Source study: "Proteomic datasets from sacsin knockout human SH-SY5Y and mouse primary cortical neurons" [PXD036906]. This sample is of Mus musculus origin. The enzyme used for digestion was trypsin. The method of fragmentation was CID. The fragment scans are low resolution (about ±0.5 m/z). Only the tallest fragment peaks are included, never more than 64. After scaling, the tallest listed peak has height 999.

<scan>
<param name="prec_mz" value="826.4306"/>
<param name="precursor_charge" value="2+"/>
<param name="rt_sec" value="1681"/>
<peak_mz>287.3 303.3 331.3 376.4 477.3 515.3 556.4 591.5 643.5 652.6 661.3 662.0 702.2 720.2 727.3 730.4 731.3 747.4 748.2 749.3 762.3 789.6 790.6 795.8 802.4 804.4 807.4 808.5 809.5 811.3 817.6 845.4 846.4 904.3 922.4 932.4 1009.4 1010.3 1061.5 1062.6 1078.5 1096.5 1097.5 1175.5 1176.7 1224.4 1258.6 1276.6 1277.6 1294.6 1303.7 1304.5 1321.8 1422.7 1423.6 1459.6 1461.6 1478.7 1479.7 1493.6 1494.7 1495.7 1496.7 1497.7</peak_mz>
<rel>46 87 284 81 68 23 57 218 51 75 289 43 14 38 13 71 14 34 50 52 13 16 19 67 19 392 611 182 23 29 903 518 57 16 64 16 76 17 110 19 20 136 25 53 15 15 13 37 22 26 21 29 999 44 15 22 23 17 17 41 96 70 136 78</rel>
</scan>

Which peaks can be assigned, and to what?
303.3 is a(1) | 331.3 is b(1) | 376.4 is y(1) | 477.3 is y(2) | 556.4 is b(3) | 591.5 is y(3) | 643.5 is b(4) | 661.3 is y(10)^2 | 730.4 is b(5) | 731.3 is b(5) 13C | 807.4 is y(5) | 808.5 is y(5) 13C | 817.6 is p-H2O^2 | 845.4 is b(6) | 846.4 is b(6) 13C | 922.4 is y(6) | 1009.4 is y(7) | 1010.3 is y(7) 13C | 1061.5 is b(8) | 1062.6 is b(8) 13C | 1078.5 is y(8)-H2O | 1096.5 is y(8) | 1097.5 is y(8) 13C | 1175.5 is b(9) | 1258.6 is b(10)-H2O | 1276.6 is b(10) | 1277.6 is b(10) 13C | 1303.7 is y(10)-H2O | 1304.5 is y(10)-NH3 | 1321.8 is y(10)

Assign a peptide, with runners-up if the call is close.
{"(+229.16)-TPQSSDSENTK(+229.16)": "99%"}